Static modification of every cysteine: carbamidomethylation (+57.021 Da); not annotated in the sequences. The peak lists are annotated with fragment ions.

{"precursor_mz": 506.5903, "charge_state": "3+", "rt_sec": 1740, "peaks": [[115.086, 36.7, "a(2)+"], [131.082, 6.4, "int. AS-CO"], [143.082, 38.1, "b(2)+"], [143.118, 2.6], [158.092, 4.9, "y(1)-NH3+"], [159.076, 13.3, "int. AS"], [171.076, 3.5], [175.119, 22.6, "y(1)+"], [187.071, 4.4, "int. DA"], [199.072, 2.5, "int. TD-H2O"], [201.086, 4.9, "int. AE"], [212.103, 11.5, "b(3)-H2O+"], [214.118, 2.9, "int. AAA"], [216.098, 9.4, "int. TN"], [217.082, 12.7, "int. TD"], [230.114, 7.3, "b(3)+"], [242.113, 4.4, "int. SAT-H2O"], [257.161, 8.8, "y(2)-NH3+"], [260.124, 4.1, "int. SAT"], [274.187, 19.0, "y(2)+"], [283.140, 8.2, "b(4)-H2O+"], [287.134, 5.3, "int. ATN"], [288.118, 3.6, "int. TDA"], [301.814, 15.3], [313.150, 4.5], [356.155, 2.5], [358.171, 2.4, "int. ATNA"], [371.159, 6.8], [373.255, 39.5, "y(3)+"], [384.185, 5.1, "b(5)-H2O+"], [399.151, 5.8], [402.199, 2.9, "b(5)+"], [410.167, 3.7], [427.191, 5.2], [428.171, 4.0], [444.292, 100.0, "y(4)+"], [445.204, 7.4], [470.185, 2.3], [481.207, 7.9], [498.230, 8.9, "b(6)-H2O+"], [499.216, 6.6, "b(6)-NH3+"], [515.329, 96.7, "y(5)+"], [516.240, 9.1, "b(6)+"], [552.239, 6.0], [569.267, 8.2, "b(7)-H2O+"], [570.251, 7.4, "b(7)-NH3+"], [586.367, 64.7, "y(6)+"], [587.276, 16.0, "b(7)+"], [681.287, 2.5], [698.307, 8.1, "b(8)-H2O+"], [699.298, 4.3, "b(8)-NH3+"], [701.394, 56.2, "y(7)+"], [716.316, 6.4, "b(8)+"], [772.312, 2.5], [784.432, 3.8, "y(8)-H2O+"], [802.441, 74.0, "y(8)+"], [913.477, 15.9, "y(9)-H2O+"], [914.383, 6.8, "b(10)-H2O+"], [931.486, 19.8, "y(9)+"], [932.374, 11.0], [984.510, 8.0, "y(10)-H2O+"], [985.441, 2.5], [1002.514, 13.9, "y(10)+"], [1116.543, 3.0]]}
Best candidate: AASATNAETDAAAVVR
Probability correct: 0.99
PTMs: none | Formula: C61H104N20O25 | Calculated mass: 1516.7481 Da | Source protein: Pru domain-containing protein (SMACR_05728, A0A8S8ZEJ6) | Protein positions: 211-226 | Species: Sordaria macrospora | Precursor neutral mass: 1516.749 Da | Residues whose order the peaks leave open: A4-T5

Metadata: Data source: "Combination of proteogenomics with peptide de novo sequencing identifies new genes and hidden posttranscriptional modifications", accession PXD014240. The material is from Sordaria macrospora. The sample: strain: R19027 (wild type); genotype: wild type; genome: PRJNA391581; material: mycelium; time: 7 days; medium: BMM liquid medium; method: trypsin digestion, pH 8. The digesting enzyme was trypsin.